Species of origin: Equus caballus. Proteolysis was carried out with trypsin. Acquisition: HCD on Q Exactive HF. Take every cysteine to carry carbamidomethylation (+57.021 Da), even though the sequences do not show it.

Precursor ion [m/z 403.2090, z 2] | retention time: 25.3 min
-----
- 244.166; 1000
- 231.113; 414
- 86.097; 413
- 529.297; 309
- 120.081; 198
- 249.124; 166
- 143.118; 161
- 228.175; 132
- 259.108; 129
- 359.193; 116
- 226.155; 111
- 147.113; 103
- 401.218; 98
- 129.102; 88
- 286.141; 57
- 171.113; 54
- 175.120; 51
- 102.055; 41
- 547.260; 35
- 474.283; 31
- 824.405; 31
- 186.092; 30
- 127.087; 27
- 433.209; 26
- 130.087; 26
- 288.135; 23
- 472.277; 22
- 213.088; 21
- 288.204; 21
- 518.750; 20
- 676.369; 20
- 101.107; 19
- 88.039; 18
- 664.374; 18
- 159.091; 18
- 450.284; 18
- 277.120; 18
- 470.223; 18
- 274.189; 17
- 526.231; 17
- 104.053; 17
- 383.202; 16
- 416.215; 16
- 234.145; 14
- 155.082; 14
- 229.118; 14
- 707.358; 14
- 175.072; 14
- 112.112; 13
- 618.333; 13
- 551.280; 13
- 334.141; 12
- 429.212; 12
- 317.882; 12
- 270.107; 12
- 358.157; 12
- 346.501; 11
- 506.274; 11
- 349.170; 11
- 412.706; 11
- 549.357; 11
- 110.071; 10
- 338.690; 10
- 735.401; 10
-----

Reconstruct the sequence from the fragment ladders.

The precursor is at m/z 403.2090, its charge is 2+, and its neutral mass is 804.403 Da.

Stepping through the y ions from the C-terminus, beginning from water plus a proton (19.018):
y1 147.113: +128.095 = K
y2 244.166: +97.053 = P
y3 359.193: +115.027 = D
y4 472.277: +113.084 = L/I
y5 529.297: +57.020 = G
y6 676.369: +147.072 = F
Remaining mass between the last y ion and MH+: 129.04 = E

b series, read from the N-terminus, starting from a proton (1.007):
b2 277.120: +276.113 = a gap consistent with E + F
b3 334.141: +57.021 = G

Result: EFGIDPK, 804.402 Da (calculated). These steps cannot tell L from I.

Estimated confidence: almost certain, 99%
Ions assigned: y1 = 147.11, y2 = 244.17, y3 = 359.19, y4 = 472.28, y5 = 529.30, y6 = 676.37, y6^2+ = 338.69, b2 = 277.12, b3 = 334.14, y1-18 = 129.10, y1-17 = 130.09, y2-18 = 226.16, b2-18 = 259.11, b4-18 = 429.21, a1 = 102.06, a2 = 249.12, int(GI-28) = 143.12, int(GI) = 171.11, int(DP) = 213.09, int(ID) = 229.12, int(GID) = 286.14, int(FGID) = 433.21, imm. L/I = 86.10, imm. D = 88.04, imm. K = 101.11, imm. F = 120.08